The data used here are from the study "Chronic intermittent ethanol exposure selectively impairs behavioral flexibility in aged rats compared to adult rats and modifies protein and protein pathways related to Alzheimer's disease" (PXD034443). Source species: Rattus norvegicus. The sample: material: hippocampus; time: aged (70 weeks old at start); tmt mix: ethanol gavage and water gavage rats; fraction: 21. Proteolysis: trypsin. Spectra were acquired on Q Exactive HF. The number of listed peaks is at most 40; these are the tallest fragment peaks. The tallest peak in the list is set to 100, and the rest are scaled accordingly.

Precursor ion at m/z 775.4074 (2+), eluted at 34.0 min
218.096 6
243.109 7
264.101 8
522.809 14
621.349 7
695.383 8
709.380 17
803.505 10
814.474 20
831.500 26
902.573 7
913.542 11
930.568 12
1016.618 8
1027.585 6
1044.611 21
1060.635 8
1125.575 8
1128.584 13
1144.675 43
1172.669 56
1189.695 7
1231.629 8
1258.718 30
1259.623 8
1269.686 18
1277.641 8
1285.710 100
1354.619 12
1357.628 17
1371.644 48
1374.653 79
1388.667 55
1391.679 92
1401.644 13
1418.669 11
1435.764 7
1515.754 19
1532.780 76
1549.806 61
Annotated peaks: 264.101: y2; 522.809: b6²⁺; 709.380: b9²⁺; 803.505: a4; 814.474: b4-NH3; 831.500: b4; 902.573: a5; 913.542: b5-NH3; 930.568: b5; 1016.618: a6; 1027.585: b6-NH3; 1044.611: b6; 1144.675: a7; 1172.669: b7; 1269.686: b8-NH3; 1549.806: p
Best candidate: [+304.2071]-LRQEVNQNMN
Posterior probability: 99%
Mods: a TMTpro tag on the N-terminus
Elemental formula: C57[13C]7H109N19[15N]2O21S
Share of listed intensity explained: 34%
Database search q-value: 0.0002
Protein match: Mitochondrial import receptor subunit TOM34 (Tomm34, Q3KRD5)
Species: Rattus norvegicus
Observed mass: 1548.800 Da
Order not fixed by the main ion series: L1-E4